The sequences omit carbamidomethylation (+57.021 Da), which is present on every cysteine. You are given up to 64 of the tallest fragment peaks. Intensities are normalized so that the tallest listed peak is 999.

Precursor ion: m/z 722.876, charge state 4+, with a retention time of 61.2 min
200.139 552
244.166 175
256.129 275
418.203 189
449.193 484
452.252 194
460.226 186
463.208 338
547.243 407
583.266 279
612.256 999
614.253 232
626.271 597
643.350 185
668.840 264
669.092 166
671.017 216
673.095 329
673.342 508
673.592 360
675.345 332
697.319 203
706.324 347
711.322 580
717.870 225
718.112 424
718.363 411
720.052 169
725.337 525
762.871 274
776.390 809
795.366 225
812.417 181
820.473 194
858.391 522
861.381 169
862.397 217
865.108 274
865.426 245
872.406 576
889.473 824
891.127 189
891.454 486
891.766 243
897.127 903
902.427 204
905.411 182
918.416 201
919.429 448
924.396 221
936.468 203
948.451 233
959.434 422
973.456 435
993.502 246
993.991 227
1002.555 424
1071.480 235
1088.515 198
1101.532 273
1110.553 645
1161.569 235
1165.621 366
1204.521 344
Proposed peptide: AKPGTITPHNTFESELYILTKEEGGR
Probability correct: 0.90
Modifications: none | Elemental formula: C128H202N34O42 | Theoretical neutral mass: 2887.4716 Da | Backbone bonds with an ion: 12 of 25 | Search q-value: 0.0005 | Protein match: Elongation factor Tu, chloroplastic (tufA, D1J725) | Location: 304-329 | Protein's organism: Ectocarpus siliculosus | Neutral mass: 2887.475 Da | Residues the ladder does not order: A1-K2, P3-T7, P8-H9, T11-F12, E13-L16, E23-R26
Explained peaks: 200.139 b2; 256.129 internal PGT; 418.203 y4; 452.252 b9++; 547.243 y5; 673.095 y24++++; 673.342 y24++++ isotope; 673.592 y24++++ 2nd isotope; 675.345 y6; 718.363 prec-H2O++++; 776.390 y7; 812.417 y14++; 889.473 y8; 897.127 y24+++; 936.468 y16++; 993.502 y17++; 1002.555 y9; 1101.532 y19-H2O++; 1110.553 y19++; 1165.621 y10

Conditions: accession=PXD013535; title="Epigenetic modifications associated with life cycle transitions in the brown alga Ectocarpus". Taxon: Ectocarpus siliculosus. The sample: strain: Ec32; material: histones from isolated nuclei; extract: acid-extracted histones, SDS-PAGE gel band, protease digest. For digestion, trypsin was used. Precursors were fragmented using HCD; instrument: Q Exactive HF-X.